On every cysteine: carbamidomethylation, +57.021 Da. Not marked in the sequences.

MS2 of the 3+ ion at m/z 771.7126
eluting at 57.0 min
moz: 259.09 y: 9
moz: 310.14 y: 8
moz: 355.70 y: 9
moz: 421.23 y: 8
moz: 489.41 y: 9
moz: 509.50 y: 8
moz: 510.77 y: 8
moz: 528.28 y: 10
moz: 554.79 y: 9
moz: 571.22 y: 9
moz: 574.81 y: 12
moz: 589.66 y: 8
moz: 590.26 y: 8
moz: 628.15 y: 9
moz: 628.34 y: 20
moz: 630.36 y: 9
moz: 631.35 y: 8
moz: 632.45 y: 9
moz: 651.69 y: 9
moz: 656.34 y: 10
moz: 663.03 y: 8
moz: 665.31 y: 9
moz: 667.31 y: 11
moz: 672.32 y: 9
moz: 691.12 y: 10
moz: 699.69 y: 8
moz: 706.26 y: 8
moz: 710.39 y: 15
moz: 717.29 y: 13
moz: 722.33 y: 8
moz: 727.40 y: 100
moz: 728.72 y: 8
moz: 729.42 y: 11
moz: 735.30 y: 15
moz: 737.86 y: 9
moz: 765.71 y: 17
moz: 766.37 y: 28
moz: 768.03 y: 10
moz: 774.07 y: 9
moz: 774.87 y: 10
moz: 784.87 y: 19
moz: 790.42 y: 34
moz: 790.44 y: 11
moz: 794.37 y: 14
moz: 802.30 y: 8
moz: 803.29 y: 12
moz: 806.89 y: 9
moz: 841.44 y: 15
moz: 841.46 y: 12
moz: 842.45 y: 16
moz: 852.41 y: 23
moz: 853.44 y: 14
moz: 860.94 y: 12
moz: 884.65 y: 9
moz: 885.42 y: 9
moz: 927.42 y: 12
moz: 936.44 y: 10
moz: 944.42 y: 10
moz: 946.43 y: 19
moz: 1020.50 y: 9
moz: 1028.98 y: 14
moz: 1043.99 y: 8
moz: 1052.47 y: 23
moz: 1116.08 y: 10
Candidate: no peptide assigned

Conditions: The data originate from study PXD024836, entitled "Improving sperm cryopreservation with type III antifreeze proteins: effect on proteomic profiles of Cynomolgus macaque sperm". Proteins were digested with trypsin. Data were collected on timsTOF Pro.